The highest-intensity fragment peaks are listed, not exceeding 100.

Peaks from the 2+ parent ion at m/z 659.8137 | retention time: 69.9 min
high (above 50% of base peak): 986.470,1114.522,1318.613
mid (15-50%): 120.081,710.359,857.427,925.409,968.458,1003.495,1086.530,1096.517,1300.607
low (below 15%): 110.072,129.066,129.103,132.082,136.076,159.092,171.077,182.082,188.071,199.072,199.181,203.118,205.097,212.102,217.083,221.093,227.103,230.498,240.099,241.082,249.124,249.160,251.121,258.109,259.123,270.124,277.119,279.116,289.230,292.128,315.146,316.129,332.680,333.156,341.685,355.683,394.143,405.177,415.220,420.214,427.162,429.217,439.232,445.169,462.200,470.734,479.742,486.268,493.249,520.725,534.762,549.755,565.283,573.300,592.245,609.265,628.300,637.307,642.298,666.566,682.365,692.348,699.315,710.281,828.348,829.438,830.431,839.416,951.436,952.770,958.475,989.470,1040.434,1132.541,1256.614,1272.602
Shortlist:
* ESLRSHFEQW (0.99)
Modified residues: none
Calculated monoisotopic mass: 1317.6102 Da
Precursor mass error: +2.0 ppm
Matched intensity: 68%
Backbone bonds with an ion: 7 of 9
Precursor neutral mass: 1317.613 Da
Stretches of unproven order: E1-S2, L3-R4
Annotation:
110.072,imm. H
120.081,imm. F
159.092,imm. W
199.072,b2-H2O+
205.097,y1+
217.083,b2+
240.099,EQ-H2O internal
249.124,FE-CO internal
258.109,EQ internal
277.119,FE internal
315.146,y2-H2O+
316.129,y2-NH3+
333.156,y2+
355.683,b6++
405.177,FEQ internal
420.214,b7-H2O++
429.217,b7++
445.169,y3-NH3+
462.200,y3+
486.268,b4+
573.300,b5+
592.245,y4-NH3+
609.265,y4+
682.365,a6+
692.348,b6-H2O+
710.359,b6+
829.438,a7+
839.416,b7-H2O+
857.427,b7+
958.475,a8+
968.458,b8-H2O+
986.470,b8+
1086.530,a9+
1096.517,b9-H2O+
1114.522,b9+
1318.613,parent+
Apparently also in the isolation window: FMDPEMETRY, charge 2, m/z 659.78; its peaks: y1+ 182.082, b2+ 279.116, b3+ 394.143, y3+ 439.232, y5+ 699.315, y7+ 925.409, y8+ 1040.434

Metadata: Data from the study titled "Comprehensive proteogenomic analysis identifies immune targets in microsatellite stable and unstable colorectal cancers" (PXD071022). Species: Homo sapiens. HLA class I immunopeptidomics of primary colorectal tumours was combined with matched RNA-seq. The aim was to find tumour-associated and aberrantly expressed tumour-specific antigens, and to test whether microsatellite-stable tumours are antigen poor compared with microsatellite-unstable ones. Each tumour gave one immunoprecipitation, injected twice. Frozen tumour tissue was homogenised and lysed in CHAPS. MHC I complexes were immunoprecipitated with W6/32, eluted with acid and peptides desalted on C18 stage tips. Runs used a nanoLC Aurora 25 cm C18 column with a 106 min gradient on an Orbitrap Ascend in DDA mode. Keep in mind that nobody digested this sample with a protease before measuring it. Instrument = Orbitrap Ascend.